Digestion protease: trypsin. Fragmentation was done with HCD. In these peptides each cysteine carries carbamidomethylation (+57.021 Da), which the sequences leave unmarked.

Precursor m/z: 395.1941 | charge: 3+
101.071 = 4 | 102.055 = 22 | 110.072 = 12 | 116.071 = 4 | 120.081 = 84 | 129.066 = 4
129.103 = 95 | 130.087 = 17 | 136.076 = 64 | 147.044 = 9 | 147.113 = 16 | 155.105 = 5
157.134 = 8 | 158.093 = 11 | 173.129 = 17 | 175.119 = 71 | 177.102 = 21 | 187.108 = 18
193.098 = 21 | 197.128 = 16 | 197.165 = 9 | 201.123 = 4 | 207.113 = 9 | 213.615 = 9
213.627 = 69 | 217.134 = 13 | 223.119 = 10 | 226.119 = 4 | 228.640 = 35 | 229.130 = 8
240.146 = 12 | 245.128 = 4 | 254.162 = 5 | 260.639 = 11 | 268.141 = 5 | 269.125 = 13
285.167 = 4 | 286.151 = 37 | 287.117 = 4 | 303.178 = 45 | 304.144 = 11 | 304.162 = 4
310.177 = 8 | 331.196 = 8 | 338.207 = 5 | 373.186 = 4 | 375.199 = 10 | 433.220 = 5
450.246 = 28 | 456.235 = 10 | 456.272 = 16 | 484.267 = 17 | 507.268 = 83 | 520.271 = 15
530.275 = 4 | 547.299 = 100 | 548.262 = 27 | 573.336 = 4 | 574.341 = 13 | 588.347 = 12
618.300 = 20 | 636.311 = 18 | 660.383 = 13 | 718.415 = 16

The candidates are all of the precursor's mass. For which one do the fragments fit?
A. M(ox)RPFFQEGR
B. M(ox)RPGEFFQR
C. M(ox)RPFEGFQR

C, namely M(ox)RPFEGFQR.

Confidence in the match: 0.99
Peak annotations: Q immonium = 101.07, E immonium = 102.06, F immonium = 120.08, y1-17 = 158.09, y1 = 175.12, b2-64 = 240.15, y2-18 = 285.17, y2-17 = 286.15, b2-17 = 287.12, y2 = 303.18, b2 = 304.14, y3-17 = 433.22, y3 = 450.25, b4-64 = 484.27, y4 = 507.27, a4 = 520.27, int. RPFE = 530.28, b4 = 548.26, y5-18 = 618.30, y5 = 636.31